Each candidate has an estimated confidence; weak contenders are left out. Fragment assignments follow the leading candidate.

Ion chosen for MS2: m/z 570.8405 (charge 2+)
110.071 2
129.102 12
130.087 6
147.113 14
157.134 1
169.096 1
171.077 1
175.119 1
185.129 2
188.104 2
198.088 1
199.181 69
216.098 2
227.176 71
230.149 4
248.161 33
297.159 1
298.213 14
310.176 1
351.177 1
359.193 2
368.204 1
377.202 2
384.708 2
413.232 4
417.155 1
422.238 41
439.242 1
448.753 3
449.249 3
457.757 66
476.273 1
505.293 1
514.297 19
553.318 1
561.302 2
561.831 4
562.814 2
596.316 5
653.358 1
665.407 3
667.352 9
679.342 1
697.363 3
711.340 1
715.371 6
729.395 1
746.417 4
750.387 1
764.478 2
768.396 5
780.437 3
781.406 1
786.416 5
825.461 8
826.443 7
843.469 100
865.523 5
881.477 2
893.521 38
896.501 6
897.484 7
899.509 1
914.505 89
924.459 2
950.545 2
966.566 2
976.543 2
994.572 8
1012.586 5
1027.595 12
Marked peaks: y_1-H2O+ 129.102, y_1-NH3+ 130.087, y_1+ 147.113, internal-LA-CO 157.134, internal-AP 169.096, internal-LA 185.129, a_2+ 199.181, b_2+ 227.176, y_2-H2O+ 230.149, y_2+ 248.161, b_3+ 298.213, y_3-H2O+ 359.193, internal-PNR 368.204, y_3+ 377.202, y_7-H2O++ 413.232, y_7++ 422.238, internal-APNR 439.242, y_8-H2O++ 448.753, y_8++ 457.757, y_4+ 476.273, y_9-H2O++ 505.293, y_9++ 514.297, precursor-H2O++ 561.831, internal-PNRVE 596.316, b_6+ 665.407, internal-PNRVET 697.363, y_6-NH3+ 729.395, y_6+ 746.417, b_7+ 764.478, y_7-H2O+ 825.461, y_7-NH3+ 826.443, y_7+ 843.469, a_8+ 865.523, b_8+ 893.521, y_8-H2O+ 896.501, y_8-NH3+ 897.484, y_8+ 914.505, b_9+ 994.572, y_9+ 1027.595
Proposed peptide: LLAPNRVETK
Confidence in the match: very strong
Mods: none
Elemental formula: C50H89N15O15
Precursor error: +0.2 ppm
Bonds covered: 8 of 9
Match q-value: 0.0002
Source protein: P-type Zn(2+) transporter (VC_1033, Q9KT72)
Residues: 545-554
Protein's organism: Vibrio cholerae

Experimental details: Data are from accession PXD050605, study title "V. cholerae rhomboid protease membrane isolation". The sample originates from Vibrio cholerae O1 biovar El Tor str. N16961. Recorded for this sample: strain: N16961; material: membrane fraction; fraction: gel band 10. For digestion, trypsin was used. What were the spectra measured on? Orbitrap Fusion Lumos.